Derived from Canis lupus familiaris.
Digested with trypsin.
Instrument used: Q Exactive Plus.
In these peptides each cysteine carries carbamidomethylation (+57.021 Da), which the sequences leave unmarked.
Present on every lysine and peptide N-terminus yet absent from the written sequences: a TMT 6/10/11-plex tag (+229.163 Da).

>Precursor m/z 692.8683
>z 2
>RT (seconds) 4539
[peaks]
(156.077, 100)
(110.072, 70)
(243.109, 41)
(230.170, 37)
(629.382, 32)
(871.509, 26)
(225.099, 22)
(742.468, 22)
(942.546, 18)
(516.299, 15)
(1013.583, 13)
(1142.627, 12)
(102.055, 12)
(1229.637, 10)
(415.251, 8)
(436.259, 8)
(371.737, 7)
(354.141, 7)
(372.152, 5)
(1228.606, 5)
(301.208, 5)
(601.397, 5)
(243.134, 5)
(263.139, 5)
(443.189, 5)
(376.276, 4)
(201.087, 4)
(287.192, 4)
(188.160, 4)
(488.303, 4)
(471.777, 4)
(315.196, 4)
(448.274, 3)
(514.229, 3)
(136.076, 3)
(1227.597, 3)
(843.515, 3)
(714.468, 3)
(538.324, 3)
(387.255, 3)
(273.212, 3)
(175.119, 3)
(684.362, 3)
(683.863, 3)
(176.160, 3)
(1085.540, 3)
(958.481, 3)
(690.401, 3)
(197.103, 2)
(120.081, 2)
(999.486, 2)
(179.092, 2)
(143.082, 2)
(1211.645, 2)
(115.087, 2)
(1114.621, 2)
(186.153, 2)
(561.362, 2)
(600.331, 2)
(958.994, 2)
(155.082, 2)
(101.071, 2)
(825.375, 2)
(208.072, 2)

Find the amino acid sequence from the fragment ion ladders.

The 2+ precursor at m/z 692.8683 corresponds to a neutral mass of 1383.722 Da.

y ladder from the C-terminus, baseline water + proton = 19.018:
y1 156.077: +137.059 = H
y2 243.109: +87.032 = S
y3 372.152: +129.043 = E
y4 443.189: +71.037 = A
y5 514.229: +71.040 = A
MH+ - last y ion: 870.50 = an unread stretch

The b ions, taken from the N-terminus, build up from a proton (1.007):
b1 287.192: +286.185 = G with the terminal +229.16
b2 415.251: +128.059 = Q
b3 516.299: +101.048 = T
b4 629.382: +113.083 = L/I
b5 742.468: +113.086 = L/I
b6 871.509: +129.041 = E
b7 942.546: +71.037 = A
b8 1013.583: +71.037 = A
b9 1142.627: +129.044 = E
Remainder from the last b ion to MH+ minus water: 224.09 = a gap (could be H + S, in either order)

Sequence matched: GQTLLEAAESH (theoretical mass 1383.720 Da). The steps do not tell L from I, so the letters chosen there are not shown by the ladders.

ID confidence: 99%
Matched peaks: 156.08 (y1 +H); 243.11 (y2 +S); 372.15 (y3 +E); 443.19 (y4 +A); 514.23 (y5 +A); 287.19 (b1 +G); 415.25 (b2 +Q); 516.30 (b3 +T); 629.38 (b4 +L); 742.47 (b5 +L); 871.51 (b6 +E); 942.55 (b7 +A); 1013.58 (b8 +A); 1142.63 (b9 +E); 225.10 (y2-H2O); 354.14 (y3-H2O); 1211.65 (b10-H2O); 387.26 (a2); 488.30 (a3); 714.47 (a5); 843.52 (a6); 683.86 (prec-H2O 2+); 115.09 (int AA-CO); 143.08 (int AA); 201.09 (int EA); 243.13 (int LE); 101.07 (imm. Q); 102.06 (imm. E); 110.07 (imm. H); 230.17 (tag ion); 684.36 (prec-H2O 2+ isotope)
Probably co-isolated: AFLECCK, charge 2, m/z 693.37; its peaks: 376.28 (y1); 448.27 (b2); 561.36 (b3); 690.40 (b4); 825.38 (y4); 1085.54 (y6)